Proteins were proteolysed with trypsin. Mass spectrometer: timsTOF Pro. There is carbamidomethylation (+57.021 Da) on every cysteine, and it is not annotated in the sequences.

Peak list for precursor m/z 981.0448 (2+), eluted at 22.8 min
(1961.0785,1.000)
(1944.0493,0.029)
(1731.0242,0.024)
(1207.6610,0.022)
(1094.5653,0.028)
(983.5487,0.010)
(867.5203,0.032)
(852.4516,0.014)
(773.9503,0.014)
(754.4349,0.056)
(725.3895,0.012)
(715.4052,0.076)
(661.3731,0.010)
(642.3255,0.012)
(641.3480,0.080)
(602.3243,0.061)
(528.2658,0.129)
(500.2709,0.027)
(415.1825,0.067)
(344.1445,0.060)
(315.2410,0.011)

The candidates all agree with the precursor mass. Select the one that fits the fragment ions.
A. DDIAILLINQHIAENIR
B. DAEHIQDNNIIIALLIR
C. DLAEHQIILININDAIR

Option A: DDIAILLINQHIAENIR.

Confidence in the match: firm, 99%
Labelled peaks: 344.1445 -> b3; 415.1825 -> b4; 500.2709 -> a5; 528.2658 -> b5; 602.3243 -> y5; 641.3480 -> b6; 715.4052 -> y6; 754.4349 -> b7; 773.9503 -> y13++; 867.5203 -> b8; 1094.5653 -> y9; 1207.6610 -> y10; 1731.0242 -> y15; 1961.0785 -> parent